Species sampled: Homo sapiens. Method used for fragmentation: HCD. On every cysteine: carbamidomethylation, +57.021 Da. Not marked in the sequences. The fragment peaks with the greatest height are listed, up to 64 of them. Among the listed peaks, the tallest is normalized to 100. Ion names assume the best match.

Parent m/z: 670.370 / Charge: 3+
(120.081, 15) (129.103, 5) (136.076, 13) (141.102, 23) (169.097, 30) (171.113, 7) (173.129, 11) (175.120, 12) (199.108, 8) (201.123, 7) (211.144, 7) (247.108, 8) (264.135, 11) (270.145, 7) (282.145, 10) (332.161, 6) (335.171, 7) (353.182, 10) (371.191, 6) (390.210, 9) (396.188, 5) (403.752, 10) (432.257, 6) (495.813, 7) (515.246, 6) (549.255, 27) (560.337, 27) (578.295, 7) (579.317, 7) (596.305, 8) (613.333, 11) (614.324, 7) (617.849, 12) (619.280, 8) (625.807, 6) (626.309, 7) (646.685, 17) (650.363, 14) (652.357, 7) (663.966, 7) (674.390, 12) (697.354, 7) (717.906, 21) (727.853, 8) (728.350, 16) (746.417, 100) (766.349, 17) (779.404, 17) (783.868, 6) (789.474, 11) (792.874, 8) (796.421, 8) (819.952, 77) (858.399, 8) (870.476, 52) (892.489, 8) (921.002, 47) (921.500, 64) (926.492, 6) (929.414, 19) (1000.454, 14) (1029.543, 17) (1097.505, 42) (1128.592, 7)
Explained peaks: {"imm(F)": 120.081, "a2": 141.102, "b2": 169.097, "internal-PT-CO": 171.113, "internal-SL-CO": 173.129, "y1": 175.120, "internal-PT": 199.108, "internal-SL": 201.123, "internal-PL": 211.144, "b3": 270.145, "b4-H2O": 353.182, "b4": 371.191, "y7^2": 403.752, "y9^2": 495.813, "y10^2": 560.337, "y11^2": 617.849, "y18^3": 646.685, "y12^2": 674.390, "y13^2": 717.906, "y14^2": 746.417, "y7-NH3": 789.474, "y15^2": 819.952, "y16^2": 870.476, "y17^2": 921.002, "y17^2+i": 921.500}
Best candidate: APTTFGSLDELAPPRPLAR
Confidence in the match: 0.90
Modifications: none | Chemical formula: C90H145N25O27 | Calculated monoisotopic mass: 2008.0742 Da | Explained intensity: 60% | Bond coverage: 12 of 18 | Taxon: Homo sapiens | Order taken from the database: L11-A12, P13-A18